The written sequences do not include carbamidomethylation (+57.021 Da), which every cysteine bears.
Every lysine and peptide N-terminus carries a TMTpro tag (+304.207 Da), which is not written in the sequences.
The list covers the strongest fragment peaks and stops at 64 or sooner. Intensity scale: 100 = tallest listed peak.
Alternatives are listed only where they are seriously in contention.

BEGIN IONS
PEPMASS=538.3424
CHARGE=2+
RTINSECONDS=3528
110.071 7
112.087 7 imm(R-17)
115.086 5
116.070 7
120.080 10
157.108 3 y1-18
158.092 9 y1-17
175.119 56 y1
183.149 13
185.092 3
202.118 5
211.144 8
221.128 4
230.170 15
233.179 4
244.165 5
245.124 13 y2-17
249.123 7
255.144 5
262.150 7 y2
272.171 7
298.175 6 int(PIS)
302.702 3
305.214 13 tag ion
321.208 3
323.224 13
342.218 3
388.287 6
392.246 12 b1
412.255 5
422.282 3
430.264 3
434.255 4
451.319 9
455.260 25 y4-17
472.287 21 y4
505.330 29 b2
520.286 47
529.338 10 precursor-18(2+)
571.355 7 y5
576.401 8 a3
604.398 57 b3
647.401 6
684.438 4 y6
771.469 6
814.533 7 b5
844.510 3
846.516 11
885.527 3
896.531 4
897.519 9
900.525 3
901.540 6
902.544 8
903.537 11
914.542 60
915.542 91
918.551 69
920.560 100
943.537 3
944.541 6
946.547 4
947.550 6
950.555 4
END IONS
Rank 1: SIVPISR
Estimated probability: 0.95
Other candidates: none close
Modifications: only the fixed ones | Precursor mass error: -1.8 ppm | Backbone bonds with an ion: 5 of 6 | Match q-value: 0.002 | Protein match: Protein XRP2 (RP2, O75695) | Stretches of unproven order: P4-I5

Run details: The biological material was derived from Homo sapiens. The digest was prepared with trypsin. Spectra from Orbitrap Exploris 480, fragmentation method HCD.